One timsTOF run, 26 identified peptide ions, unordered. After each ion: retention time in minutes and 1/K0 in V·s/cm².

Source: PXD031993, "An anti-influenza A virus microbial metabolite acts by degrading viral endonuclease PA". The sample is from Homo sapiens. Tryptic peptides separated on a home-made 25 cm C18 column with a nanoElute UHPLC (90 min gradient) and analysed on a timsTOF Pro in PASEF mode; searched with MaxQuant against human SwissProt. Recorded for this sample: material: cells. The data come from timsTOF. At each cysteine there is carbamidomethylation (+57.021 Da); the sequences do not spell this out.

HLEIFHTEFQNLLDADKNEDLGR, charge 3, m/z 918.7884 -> 1/K0 1.061, RT 63.3 min
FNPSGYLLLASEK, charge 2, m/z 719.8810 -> 1/K0 1.014, RT 64.3 min
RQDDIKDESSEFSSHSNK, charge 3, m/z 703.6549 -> 1/K0 0.980, RT 9.4 min
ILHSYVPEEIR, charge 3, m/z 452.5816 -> 1/K0 0.805, RT 32.0 min
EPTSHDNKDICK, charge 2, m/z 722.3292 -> 1/K0 0.999, RT 6.5 min
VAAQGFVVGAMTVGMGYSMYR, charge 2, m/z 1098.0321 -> 1/K0 1.230, RT 79.6 min
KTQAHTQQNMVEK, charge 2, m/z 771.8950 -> 1/K0 1.022, RT 6.6 min
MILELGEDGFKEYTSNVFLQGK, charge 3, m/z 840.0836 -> 1/K0 1.072, RT 77.5 min
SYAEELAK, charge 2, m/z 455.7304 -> 1/K0 0.817, RT 16.8 min
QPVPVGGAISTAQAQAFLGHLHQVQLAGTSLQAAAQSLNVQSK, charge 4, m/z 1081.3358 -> 1/K0 1.104, RT 81.2 min
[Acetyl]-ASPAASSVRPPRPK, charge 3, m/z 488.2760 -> 1/K0 0.768, RT 15.4 min
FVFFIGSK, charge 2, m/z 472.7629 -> 1/K0 0.821, RT 63.7 min
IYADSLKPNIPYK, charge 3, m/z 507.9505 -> 1/K0 0.888, RT 38.8 min
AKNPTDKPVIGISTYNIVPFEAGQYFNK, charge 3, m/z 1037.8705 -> 1/K0 1.058, RT 69.6 min
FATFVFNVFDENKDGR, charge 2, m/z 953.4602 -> 1/K0 1.211, RT 72.5 min
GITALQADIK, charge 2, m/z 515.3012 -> 1/K0 0.860, RT 36.3 min
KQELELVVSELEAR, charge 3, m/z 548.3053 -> 1/K0 0.855, RT 60.2 min
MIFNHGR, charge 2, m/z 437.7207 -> 1/K0 0.809, RT 11.3 min
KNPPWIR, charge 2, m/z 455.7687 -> 1/K0 0.827, RT 19.2 min
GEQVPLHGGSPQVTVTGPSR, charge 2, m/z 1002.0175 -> 1/K0 1.204, RT 28.6 min
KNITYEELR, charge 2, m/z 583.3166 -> 1/K0 0.928, RT 17.1 min
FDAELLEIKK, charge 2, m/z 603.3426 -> 1/K0 0.952, RT 43.8 min
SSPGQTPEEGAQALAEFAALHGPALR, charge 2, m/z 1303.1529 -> 1/K0 1.345, RT 72.5 min
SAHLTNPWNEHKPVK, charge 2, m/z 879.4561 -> 1/K0 1.119, RT 13.9 min
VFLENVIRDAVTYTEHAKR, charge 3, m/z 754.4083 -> 1/K0 0.989, RT 70.7 min
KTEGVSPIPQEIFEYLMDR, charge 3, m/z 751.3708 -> 1/K0 0.903, RT 86.1 min